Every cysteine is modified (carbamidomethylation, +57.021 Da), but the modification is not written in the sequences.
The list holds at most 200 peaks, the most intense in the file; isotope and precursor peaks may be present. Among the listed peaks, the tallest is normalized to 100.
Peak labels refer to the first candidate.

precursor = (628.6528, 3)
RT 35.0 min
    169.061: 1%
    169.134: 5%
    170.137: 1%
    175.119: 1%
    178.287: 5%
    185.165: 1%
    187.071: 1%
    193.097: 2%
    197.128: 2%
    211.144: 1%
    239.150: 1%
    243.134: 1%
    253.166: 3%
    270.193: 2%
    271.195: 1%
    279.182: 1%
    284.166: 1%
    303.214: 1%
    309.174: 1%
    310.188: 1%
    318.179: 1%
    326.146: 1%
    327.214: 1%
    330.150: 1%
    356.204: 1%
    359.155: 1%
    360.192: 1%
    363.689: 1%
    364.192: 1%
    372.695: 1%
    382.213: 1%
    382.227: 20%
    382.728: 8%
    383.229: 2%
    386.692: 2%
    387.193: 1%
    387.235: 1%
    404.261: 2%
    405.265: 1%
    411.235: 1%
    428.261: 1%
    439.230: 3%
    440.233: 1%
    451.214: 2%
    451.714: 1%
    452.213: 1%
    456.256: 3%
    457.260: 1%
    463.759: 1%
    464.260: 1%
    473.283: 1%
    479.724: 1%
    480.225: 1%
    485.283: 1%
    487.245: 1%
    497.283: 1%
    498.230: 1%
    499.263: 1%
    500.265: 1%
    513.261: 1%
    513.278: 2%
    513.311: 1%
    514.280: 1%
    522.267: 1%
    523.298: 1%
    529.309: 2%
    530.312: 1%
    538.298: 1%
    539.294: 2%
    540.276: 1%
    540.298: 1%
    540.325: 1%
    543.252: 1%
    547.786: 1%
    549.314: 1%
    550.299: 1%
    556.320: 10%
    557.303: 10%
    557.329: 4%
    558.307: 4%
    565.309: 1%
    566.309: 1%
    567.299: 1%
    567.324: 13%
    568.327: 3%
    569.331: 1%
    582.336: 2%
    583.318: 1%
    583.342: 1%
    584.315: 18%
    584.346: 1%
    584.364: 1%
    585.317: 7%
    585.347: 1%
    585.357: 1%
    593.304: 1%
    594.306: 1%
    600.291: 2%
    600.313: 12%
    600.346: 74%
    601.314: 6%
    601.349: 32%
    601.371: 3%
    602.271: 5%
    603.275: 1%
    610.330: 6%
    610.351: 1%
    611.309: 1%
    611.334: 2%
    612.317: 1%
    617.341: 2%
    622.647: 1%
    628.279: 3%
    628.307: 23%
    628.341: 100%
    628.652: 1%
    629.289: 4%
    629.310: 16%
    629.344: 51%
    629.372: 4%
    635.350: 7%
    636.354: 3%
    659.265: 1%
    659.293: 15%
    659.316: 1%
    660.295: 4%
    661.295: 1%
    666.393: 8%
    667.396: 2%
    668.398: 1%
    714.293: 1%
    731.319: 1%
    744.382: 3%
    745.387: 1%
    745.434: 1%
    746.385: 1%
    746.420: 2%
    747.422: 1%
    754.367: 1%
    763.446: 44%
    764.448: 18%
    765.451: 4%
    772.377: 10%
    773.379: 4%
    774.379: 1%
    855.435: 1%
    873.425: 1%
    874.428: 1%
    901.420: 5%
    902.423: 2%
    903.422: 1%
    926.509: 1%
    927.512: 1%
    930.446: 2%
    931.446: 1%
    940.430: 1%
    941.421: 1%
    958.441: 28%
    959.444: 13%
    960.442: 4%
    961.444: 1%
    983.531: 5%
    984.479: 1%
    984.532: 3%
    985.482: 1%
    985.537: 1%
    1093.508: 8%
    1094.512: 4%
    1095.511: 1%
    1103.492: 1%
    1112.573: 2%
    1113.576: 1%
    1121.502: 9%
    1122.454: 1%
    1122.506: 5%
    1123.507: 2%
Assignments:
mz,ion
303.214,y2
404.261,y3
567.324,y4
284.166,y4++
666.393,y5
763.446,y6
382.227,y6++
926.509,y7
463.759,y7++
983.531,y8
1112.573,y9
356.204,b3
487.245,b4
602.271,b5
659.293,b6
330.150,b6++
772.377,b7
386.692,b7++
901.420,b8
451.214,b8++
958.441,b9
479.724,b9++
1121.502,b10
659.316,b12++
387.235,y3-NH3
549.314,y4-H2O
550.299,y4-NH3
745.434,y6-H2O
746.420,y6-NH3
547.786,y9-H2O++
754.367,b7-H2O
940.430,b9-H2O
941.421,b9-NH3
1103.492,b10-H2O
744.382,a7
873.425,a8
930.446,a9
1093.508,a10
622.647,precursor-H2O+++
628.652,precursor+++
169.061,EG-H2O internal
169.134,PV-CO internal
187.071,EG internal
197.128,PV internal
243.134,LE internal
360.192,YPV internal
617.341,PVYTR internal
170.137,PV-CO internal M+1
382.728,y6++ M+1
383.229,y6++ M+2
387.193,b7++ M+1
405.265,y3 M+1
451.714,b8++ M+1
452.213,b8++ M+2
464.260,y7++ M+1
480.225,b9++ M+1
568.327,y4 M+1
569.331,y4 M+2
603.275,b5 M+1
660.295,b6 M+1
661.295,b6 M+2
667.396,y5 M+1
668.398,y5 M+2
745.387,a7 M+1
746.385,a7 M+2
747.422,y6-NH3 M+1
764.448,y6 M+1
765.451,y6 M+2
773.379,b7 M+1
774.379,b7 M+2
874.428,a8 M+1
902.423,b8 M+1
903.422,b8 M+2
927.512,y7 M+1
931.446,a9 M+1
959.444,b9 M+1
960.442,b9 M+2
961.444,b9 M+3
984.532,y8 M+1
985.537,y8 M+2
1094.512,a10 M+1
1095.511,a10 M+2
1113.576,y9 M+1
1122.506,b10 M+1
1123.507,b10 M+2
Likeliest peptide: RAQMDGLEGYPVYTRK
Posterior probability: 99%
Modifications: none; Molecular formula: C82H130N24O25S; Precursor error: +0.3 ppm; Cleavages seen: 12 of 15; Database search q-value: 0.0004; Protein match: Bifunctional protein PutA (putA, P09546); Position in protein: 444-459; Organism: Escherichia coli; Order not shown by the fragments: R1-Q3, R15-K16

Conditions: Source organism: Escherichia coli. The proteins had been digested by trypsin. Tandem mass spectra were obtained on Orbitrap Fusion Lumos.